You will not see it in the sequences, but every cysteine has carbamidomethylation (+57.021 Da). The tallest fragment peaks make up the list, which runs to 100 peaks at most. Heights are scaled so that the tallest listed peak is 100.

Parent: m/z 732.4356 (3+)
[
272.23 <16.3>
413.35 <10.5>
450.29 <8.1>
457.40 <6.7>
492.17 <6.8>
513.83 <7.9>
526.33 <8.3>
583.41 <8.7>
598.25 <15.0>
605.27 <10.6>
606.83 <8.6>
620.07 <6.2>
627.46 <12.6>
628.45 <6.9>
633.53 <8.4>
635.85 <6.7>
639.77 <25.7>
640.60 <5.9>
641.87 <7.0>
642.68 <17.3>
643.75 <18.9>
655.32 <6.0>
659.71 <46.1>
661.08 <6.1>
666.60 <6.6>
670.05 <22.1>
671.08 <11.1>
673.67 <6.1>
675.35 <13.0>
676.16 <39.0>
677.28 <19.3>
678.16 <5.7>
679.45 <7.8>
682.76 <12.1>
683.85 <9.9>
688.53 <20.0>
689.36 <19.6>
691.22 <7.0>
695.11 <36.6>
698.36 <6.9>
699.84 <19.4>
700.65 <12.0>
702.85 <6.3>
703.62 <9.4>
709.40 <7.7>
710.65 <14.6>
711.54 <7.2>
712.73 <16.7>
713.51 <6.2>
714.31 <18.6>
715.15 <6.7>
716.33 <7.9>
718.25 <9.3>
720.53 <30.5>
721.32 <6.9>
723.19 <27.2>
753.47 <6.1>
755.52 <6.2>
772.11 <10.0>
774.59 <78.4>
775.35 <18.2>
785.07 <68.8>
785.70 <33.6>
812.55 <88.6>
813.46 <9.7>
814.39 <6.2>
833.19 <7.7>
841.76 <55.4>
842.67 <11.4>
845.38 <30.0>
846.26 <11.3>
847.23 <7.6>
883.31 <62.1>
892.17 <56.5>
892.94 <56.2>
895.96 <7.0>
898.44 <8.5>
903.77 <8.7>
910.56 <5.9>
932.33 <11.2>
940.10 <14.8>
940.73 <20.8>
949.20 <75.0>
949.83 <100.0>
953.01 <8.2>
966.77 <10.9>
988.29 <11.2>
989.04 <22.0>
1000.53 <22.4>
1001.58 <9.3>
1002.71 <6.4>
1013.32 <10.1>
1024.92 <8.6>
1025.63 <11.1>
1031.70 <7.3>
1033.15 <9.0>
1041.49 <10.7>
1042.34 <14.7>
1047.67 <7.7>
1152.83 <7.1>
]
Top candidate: IGKNTLVALREPSLGPVFGVK (confidence 0.99)
Theoretical neutral mass: 2194.2838 Da
Error: +0.5 ppm
Intensity explained: 28%
Cleavages seen: 10 of 20
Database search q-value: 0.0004
Precursor neutral mass: 2194.285 Da
Interpreted peaks:
- 949.20: y18++
- 785.07: y15++
- 892.17: y17++
- 841.76: y16++
- 676.16: y19+++
- 695.11: y20+++
- 1000.53: y10
- 699.84: y13++
- 643.75: y12++
- 598.25: b11++
- 627.46: b6
- 966.77: b19-H2O++
- 1041.49: y20++
- 413.35: b4
- 1013.32: y19++
- 1001.58: y10 isotope
- 450.29: y4
- 709.40: b7-NH3
- 910.56: b9

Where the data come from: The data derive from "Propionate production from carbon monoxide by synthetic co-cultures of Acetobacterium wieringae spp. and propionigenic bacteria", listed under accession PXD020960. The study covers Acetobacterium wieringae and Anaerotignum neopropionicum DSM 3847. Recorded for this sample: strain: Acetobacterium wieringae strain JM + Anaerotignum neopropionicum DSM 3847; material: cell pellet; treatment: carbon monoxide with 20 mM acetate; medium: basal medium with 1 mM formate, 0.1 g/L yeast extract, 20 mM acetate, CO/N2/CO2 (50:30:20) headspace; time: day 4; extract: SDS lysate, in-gel trypsin digest; fraction: gel slice 2. Proteins were subjected to digestion with trypsin. Acquired on LTQ Orbitrap with CID. Fragment masses are of low resolution, good to about 0.5 m/z.